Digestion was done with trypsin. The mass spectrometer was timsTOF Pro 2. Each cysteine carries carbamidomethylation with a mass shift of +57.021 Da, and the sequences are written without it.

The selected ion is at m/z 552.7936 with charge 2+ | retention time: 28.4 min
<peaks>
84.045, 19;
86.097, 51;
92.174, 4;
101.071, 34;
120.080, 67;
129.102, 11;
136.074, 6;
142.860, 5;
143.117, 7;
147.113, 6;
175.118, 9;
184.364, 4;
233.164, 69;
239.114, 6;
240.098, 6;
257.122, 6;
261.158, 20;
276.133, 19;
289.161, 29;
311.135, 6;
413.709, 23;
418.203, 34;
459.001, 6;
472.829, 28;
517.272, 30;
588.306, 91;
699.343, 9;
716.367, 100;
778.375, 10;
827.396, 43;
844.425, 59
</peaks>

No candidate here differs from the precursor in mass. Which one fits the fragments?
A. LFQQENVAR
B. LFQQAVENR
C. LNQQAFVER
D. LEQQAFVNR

B
Looking at matched b and y ions, we get 6 for A, 8 for B, 1 for C and 2 for D.

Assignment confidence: secure, 99%
Assignments: 84.045 is immonium E-18, 86.097 is immonium L/I, 101.071 is immonium Q, 120.080 is immonium F, 175.118 is y1, 233.164 is a2, 257.122 is int(QQ), 261.158 is b2, 276.133 is int(FQ), 289.161 is y2, 413.709 is y7-18^2, 418.203 is y3, 517.272 is b4, 588.306 is b5, 699.343 is y6-17, 716.367 is y6, 827.396 is y7-17, 844.425 is y7